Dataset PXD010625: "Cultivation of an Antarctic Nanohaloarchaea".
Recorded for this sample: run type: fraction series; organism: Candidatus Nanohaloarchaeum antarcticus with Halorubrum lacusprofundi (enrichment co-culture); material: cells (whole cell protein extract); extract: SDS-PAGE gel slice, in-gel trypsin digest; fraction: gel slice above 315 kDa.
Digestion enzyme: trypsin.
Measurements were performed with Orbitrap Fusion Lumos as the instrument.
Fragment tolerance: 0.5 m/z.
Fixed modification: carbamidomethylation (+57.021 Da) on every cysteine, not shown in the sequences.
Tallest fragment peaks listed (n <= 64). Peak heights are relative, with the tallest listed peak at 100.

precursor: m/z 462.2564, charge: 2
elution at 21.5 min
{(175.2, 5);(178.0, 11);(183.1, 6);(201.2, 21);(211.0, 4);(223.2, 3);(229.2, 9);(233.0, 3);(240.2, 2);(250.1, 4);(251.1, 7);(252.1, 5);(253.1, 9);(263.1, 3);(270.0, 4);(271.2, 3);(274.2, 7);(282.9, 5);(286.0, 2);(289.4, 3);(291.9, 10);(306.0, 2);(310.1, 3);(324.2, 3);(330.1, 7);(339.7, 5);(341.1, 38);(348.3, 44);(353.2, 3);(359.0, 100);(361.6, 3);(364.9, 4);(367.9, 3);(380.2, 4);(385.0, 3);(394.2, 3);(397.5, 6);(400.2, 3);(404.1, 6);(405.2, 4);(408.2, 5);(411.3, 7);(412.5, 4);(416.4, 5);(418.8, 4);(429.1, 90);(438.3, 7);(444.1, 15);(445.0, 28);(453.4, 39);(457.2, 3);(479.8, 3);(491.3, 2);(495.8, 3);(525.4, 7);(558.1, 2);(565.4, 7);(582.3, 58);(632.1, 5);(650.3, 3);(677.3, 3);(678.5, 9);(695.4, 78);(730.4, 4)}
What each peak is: 175.2 [y1] | 201.2 [a2] | 229.2 [b2] | 274.2 [y2] | 291.9 [y5++] | 324.2 [b3-H2O] | 348.3 [y6++] | 411.3 [y3] | 453.4 [prec-H2O++] | 525.4 [y4] | 582.3 [y5] | 650.3 [b6] | 678.5 [y6-NH3] | 695.4 [y6]
Sequence: EVLGNHVR, 99%
Mods: none; Calculated monoisotopic mass: 922.4985 Da; Precursor mass error: -0.2 ppm; Bond coverage: 6 of 7; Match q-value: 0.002; Neutral mass: 922.498 Da; Residues the ladder does not order: E1-V2